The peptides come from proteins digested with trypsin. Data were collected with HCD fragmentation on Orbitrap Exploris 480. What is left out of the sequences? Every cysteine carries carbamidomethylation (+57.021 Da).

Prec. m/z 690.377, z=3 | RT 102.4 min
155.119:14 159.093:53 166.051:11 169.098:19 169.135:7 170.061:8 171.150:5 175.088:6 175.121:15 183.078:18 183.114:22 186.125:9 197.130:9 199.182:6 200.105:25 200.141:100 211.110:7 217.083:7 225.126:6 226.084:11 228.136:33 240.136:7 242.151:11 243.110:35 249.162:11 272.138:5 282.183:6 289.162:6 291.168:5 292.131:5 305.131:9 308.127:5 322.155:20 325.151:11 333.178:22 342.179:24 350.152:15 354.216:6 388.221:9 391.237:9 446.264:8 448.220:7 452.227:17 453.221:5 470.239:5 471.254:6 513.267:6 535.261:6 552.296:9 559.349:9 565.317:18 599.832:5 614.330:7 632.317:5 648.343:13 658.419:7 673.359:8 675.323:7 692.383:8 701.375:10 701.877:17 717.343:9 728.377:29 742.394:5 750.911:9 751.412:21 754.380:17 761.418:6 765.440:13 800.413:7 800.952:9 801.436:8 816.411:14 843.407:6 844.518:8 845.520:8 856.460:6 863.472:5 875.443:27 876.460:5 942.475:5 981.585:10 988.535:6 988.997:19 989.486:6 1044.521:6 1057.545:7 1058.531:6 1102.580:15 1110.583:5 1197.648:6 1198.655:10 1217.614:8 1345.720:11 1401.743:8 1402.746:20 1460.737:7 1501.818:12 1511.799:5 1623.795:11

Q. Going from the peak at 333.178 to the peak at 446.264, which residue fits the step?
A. gap=113.086; residue=leucine or isoleucine (L/I); residue mass=113.084

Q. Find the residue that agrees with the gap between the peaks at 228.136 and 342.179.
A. Subtraction gives 114.043, which matches the residue mass of asparagine (N) (114.043).

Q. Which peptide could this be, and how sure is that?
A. NLNQVVGFSEHSVVLLGEK [high, 99%]

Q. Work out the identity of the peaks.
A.
y3: 333.18
y4: 446.26
y5: 559.35
y6: 658.42
y8: 844.52
y9: 981.59
y11: 1197.65
y13: 1401.74
y13²⁺: 701.38
y14²⁺: 750.91
b2: 228.14
b3: 342.18
b4: 470.24
y14-NH3²⁺: 742.39
b2-NH3: 211.11
b3-NH3: 325.15
b4-H2O: 452.23
b9-NH3: 942.48
a2: 200.14
internal GFS: 292.13
y8 isotope: 845.52